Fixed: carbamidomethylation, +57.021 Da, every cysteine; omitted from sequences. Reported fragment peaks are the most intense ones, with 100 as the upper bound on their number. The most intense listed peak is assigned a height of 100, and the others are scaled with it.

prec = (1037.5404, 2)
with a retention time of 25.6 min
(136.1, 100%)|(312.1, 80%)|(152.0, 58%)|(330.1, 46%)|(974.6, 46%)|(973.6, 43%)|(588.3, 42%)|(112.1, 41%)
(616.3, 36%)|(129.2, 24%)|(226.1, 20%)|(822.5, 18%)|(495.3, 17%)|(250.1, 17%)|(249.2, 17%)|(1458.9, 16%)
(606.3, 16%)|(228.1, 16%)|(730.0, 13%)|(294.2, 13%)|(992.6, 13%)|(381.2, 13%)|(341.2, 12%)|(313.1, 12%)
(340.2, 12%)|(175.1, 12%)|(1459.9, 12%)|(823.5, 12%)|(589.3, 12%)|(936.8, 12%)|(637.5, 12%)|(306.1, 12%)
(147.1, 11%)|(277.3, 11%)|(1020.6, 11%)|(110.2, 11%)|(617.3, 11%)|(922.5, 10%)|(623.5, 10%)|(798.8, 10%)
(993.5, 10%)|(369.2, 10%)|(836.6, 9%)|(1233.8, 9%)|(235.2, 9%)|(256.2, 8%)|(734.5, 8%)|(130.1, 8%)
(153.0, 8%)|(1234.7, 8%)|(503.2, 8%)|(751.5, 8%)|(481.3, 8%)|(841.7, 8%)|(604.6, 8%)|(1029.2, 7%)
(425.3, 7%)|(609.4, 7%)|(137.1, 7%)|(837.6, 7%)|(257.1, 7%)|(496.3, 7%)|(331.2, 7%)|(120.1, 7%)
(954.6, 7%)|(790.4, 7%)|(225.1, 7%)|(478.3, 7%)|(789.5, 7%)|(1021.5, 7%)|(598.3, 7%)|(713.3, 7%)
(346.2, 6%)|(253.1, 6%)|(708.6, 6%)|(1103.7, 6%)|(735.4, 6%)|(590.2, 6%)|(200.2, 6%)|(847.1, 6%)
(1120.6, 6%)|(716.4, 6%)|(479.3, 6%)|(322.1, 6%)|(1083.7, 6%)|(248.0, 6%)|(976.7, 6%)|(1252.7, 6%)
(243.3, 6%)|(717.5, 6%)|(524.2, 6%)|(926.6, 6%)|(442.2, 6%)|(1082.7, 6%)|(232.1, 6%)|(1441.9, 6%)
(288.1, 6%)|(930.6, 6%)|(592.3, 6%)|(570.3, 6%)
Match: YLSDHPKLQGIAQQNSFK (very strong)
PTMs: none
Molecular formula: C93H144N26O28
Error: +0.9 ppm
Intensity explained: 32%
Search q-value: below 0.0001
Measured neutral mass: 2073.066 Da
Assigned peaks: 110.2 imm. H; 120.1 imm. F; 129.2 y1-18; 147.1 y1; 249.2 a2; 277.3 b2; 294.2 y2; 346.2 b3-18; 381.2 y3; 478.3 y4-17; 495.3 y4; 496.3 y4 iso1; 588.3 a5; 598.3 b5-18; 606.3 y5-17; 616.3 b5; 617.3 b5 iso1; 623.5 y5; 713.3 b6; 730.0 y13^2+; 734.5 y6-17; 751.5 y6; 798.8 y14^2+; 822.5 y7; 926.6 a8; 954.6 b8; 992.6 y9; 993.5 y9 iso1; 1082.7 b9; 1103.7 y10-17; 1120.6 y10; 1233.8 y11; 1252.7 b11; 1458.9 y13; 1459.9 y13 iso1

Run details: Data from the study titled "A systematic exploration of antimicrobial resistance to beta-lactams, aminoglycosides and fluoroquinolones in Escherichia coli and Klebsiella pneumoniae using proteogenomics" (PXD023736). Organism(s): Escherichia coli. Overnight Mueller-Hinton II broth cultures pelleted; lysis in deoxycholate buffer with heat and sonication, reduction, alkylation, acetone precipitation, trypsin digestion; nano-LC C18 90-min gradient, Orbitrap Fusion Lumos DDA, HCD with ion trap MS/MS. The sample: material: cell pellet; medium: Mueller-Hinton II broth; time: overnight culture. The proteins were cleaved with trypsin. The instrument was Orbitrap Fusion Lumos, and the fragmentation method was HCD. Fragment m/z values are accurate only to about 0.5.